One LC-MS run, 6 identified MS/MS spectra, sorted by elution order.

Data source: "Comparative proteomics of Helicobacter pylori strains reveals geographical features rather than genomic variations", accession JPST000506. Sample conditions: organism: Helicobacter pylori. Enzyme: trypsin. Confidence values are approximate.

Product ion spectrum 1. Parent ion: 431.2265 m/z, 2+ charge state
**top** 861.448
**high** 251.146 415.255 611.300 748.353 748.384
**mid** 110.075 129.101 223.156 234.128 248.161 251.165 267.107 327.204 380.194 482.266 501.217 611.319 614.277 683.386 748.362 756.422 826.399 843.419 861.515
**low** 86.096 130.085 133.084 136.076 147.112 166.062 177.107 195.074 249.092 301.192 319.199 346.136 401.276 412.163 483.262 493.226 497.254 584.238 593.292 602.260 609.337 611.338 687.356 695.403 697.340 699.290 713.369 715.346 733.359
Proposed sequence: LHEYATK (confidence 99%)
Labelled peaks: imm(L/I) at 86.10 | y1-H2O at 129.10 | y1-NH3 at 130.09 | imm(Y) at 136.08 | y1 at 147.11 | a2 at 223.16 | y2 at 248.16 | b2 at 251.15 | y3-H2O at 301.19 | y3 at 319.20 | b3 at 380.19 | y4 at 482.27 | y5-H2O at 593.29 | y5 at 611.30 | b6-H2O at 697.34 | b6 at 715.35 | y6 at 748.36 | parent at 861.45

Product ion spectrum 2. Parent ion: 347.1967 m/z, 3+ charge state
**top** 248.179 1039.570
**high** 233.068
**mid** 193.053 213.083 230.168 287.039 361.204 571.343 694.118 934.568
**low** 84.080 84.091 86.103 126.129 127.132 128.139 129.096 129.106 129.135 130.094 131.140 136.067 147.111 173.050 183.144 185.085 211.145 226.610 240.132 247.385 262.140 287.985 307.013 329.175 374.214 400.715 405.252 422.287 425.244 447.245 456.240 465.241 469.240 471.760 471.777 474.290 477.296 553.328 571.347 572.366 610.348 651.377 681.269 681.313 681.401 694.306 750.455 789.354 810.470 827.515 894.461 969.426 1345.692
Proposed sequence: PDQKPIVDK (confidence 90%)
Labelled peaks: imm(K-NH3) at 84.08 | y1 at 147.11 | b2 at 213.08 | b4-NH3^2 at 226.61 | y2 at 262.14 | y3 at 361.20 | y7-H2O^2 at 405.25 | b8^2 at 447.25 | b4 at 469.24 | y8^2 at 471.76 | y4 at 474.29 | y5-H2O at 553.33 | y5 at 571.35 | y7-NH3 at 810.47 | parent at 1039.57

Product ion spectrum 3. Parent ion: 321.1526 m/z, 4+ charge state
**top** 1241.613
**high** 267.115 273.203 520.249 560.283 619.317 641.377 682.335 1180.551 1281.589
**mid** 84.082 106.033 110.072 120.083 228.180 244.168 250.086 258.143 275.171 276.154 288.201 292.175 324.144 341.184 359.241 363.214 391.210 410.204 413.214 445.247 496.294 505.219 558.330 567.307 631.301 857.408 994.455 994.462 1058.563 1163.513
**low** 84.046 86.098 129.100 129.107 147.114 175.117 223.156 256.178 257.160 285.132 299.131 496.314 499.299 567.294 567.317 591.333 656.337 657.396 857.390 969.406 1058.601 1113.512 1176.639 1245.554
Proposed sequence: TWHSNC[+57.0215]HALR (confidence 90%)
Labelled peaks: imm(L/I) at 86.10 | imm(H) at 110.07 | y1 at 175.12 | y2 at 288.20 | y3 at 359.24 | y4 at 496.29 | y5 at 656.34 | y7 at 857.41 | y8 at 994.46 | y9-NH3 at 1163.51 | y9 at 1180.55 | parent at 1281.59

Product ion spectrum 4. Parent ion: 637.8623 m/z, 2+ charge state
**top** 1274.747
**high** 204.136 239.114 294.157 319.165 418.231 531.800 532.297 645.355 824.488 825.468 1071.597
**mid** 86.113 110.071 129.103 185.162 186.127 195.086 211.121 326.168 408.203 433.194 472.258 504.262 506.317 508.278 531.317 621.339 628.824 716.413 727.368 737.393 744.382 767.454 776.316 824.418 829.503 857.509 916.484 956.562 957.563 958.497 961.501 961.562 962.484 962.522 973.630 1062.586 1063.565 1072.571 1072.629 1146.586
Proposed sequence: LVTHGHVLVDGK (confidence 99%)
Labelled peaks: imm(H) at 110.07 | y1-H2O at 129.10 | a2 at 185.16 | y2-H2O at 186.13 | y2 at 204.14 | int GHV at 294.16 | y3 at 319.17 | y4 at 418.23 | int THGH at 433.19 | y9-H2O^2 at 472.26 | b5 at 508.28 | y5 at 531.32 | y10^2 at 531.80 | b6 at 645.36 | y7 at 767.45 | b8 at 857.51 | b9 at 956.56 | y10 at 1062.59 | b10 at 1071.60

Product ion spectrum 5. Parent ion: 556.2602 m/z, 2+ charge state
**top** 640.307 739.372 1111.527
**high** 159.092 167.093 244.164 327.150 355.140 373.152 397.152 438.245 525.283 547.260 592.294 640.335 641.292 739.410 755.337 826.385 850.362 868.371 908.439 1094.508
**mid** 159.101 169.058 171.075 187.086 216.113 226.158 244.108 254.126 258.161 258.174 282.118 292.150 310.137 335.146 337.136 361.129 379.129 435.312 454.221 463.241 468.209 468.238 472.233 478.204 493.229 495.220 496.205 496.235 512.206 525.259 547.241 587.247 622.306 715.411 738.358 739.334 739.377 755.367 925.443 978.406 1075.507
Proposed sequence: EGWVDSH[+57.0215]PK (confidence 90%)
Labelled peaks: imm(W) at 159.09 | b2-H2O at 169.06 | int GW-CO at 216.11 | int GW at 244.11 | y2 at 244.16 | int SH[+57.0215]-CO at 254.13 | int SH[+57.0215] at 282.12 | b3-H2O at 355.14 | b3 at 373.15 | y3 at 438.25 | y7-H2O^2 at 454.22 | y4 at 525.28 | parent-H2O^2 at 547.26 | b5 at 587.25 | y5-H2O at 622.31 | y5 at 640.31 | y6 at 739.37 | b7-H2O at 850.36 | b7 at 868.37 | y7-NH3 at 908.44 | y7 at 925.44

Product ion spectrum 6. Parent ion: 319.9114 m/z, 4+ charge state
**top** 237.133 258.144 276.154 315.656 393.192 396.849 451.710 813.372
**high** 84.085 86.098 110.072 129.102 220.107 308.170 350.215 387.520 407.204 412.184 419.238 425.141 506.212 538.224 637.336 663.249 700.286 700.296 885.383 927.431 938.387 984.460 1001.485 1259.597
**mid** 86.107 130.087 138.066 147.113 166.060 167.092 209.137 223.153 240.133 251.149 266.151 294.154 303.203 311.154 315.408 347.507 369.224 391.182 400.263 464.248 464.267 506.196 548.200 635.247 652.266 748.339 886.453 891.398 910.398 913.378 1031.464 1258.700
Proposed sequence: VHLNLH[+57.0215]DDEK (confidence 90%)
Labelled peaks: imm(L/I) at 86.10 | imm(H) at 110.07 | y1-H2O at 129.10 | y1-NH3 at 130.09 | y1 at 147.11 | a2 at 209.14 | int HL-CO at 223.15 | b2 at 237.13 | int HL at 251.15 | y2-H2O at 258.14 | y2 at 276.15 | int LH[+57.0215] at 308.17 | parent-H2O^4 at 315.41 | parent-NH3^4 at 315.66 | y8^3 at 347.51 | b3 at 350.22 | y3 at 391.18 | y9^3 at 393.19 | int H[+57.0215]DD at 425.14 | b4 at 464.27 | y4 at 506.21 | int LH[+57.0215]DD at 538.22 | y5 at 700.29 | y6 at 813.37 | b7 at 886.45 | y7-NH3 at 910.40 | y7 at 927.43 | b8-NH3 at 984.46 | b8 at 1001.49